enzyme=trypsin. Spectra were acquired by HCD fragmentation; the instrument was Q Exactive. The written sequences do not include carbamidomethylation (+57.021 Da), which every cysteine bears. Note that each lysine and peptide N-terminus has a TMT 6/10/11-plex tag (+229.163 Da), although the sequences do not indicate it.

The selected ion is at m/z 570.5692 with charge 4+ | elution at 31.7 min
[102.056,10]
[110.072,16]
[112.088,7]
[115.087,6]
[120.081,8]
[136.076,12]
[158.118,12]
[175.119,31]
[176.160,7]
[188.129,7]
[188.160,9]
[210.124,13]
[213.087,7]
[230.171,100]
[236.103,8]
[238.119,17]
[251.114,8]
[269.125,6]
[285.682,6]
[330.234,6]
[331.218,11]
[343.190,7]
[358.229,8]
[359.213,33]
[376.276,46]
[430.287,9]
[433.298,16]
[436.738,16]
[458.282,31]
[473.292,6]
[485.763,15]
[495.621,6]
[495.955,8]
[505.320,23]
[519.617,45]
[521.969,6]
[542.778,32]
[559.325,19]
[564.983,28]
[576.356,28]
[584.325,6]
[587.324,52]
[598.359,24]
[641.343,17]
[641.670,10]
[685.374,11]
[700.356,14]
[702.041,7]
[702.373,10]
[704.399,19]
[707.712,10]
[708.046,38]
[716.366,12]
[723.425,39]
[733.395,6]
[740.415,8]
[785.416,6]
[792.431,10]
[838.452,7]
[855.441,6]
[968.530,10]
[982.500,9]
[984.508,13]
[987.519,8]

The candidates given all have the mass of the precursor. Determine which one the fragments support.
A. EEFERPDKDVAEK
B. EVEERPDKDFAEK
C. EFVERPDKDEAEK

Option B, EVEERPDKDFAEK. Number of matched b and y ions: 4 for A, 16 for B and 4 for C.

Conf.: 0.99
Fragment ions:
| m/z | ion |
|---|---|
| 376.276 | y1 |
| 505.320 | y2 |
| 576.356 | y3 |
| 723.425 | y4 |
| 838.452 | y5 |
| 598.359 | y6^2 |
| 704.399 | y8^2 |
| 521.969 | y9^3 |
| 564.983 | y10^3 |
| 359.213 | b1 |
| 458.282 | b2 |
| 587.324 | b3 |
| 716.366 | b4 |
| 436.738 | b5^2 |
| 542.778 | b7^2 |
| 519.617 | b9^3 |
| 855.441 | b5-17 |
| 331.218 | a1 |
| 430.287 | a2 |
| 559.325 | a3 |
| 213.087 | internal-PD |
| 473.292 | internal-DK |
| 685.374 | internal-PDKD |
| 102.056 | immonium E |
| 112.088 | immonium R-17 |
| 120.081 | immonium F |
| 230.171 | tag ion |